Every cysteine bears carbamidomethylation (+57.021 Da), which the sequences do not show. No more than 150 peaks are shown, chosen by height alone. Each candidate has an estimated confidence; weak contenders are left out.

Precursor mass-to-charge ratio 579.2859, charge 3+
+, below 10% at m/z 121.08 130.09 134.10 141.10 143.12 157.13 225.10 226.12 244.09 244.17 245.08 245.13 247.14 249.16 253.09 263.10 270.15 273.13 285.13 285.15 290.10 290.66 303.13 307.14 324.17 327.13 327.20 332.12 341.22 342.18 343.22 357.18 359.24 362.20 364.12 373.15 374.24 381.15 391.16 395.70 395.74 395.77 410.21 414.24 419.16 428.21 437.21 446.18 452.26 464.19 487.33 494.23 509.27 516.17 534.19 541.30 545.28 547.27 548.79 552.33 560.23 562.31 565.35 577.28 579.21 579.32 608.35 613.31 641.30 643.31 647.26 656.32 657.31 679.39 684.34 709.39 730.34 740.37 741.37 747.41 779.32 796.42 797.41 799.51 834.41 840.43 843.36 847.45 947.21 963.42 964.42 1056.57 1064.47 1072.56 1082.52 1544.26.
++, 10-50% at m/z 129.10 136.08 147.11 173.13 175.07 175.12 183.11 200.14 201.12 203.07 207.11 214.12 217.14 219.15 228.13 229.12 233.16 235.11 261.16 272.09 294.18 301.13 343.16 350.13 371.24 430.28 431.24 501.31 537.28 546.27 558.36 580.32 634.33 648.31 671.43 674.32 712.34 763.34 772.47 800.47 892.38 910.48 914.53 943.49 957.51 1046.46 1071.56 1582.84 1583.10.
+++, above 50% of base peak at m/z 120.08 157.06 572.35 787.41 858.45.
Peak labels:
147.11 y1
294.18 y2
431.24 y3
546.27 y4
674.32 y5
787.41 y6
858.45 y7
957.51 y8
1071.56 y9
203.07 b2
290.10 b3
779.32 b7
129.10 y1-H2O
130.09 y1-NH3
656.32 y5-H2O
840.43 y7-H2O
272.09 b3-H2O
419.16 b4-H2O
534.19 b5-H2O
647.26 b6-H2O
175.07 a2
285.15 int NVA
327.20 int LNV
332.12 int DSF-H2O
343.16 int DLN
350.13 int DSF
357.18 int IQD
381.15 int QDH
428.21 int AIQD
494.23 int IQDH
547.27 y4 13C
1072.56 y9 13C
Candidate peptides:
1. SDSFDLNVAIQDHFK (90%)
Formula: C77H114N20O26
Theoretical neutral mass: 1734.8213 Da
Share of listed intensity explained: 31%
Backbone bonds with an ion: 11 of 14
Protein match: DUF1681 domain-containing protein (G4V5L5)
Organism: Schistosoma mansoni
Measured neutral mass: 1734.836 Da
Further peaks fit a co-eluting peptide: HYYLADEATVAAAIAR, charge 3, m/z 578.97; its peaks: y1 175.12, b2 301.13, y3 359.24, y4 430.28, b3 464.19, y5 501.31, y6 572.35, b4 577.28, b5 648.31, b6 763.34, y8 772.47, b7 892.38, b8 963.42, b9 1064.47

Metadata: The sample analysed here came from Schistosoma mansoni. Sample details: material: esophageal fragment; time: adult, 45 days after mouse infection. Proteins were proteolysed with trypsin.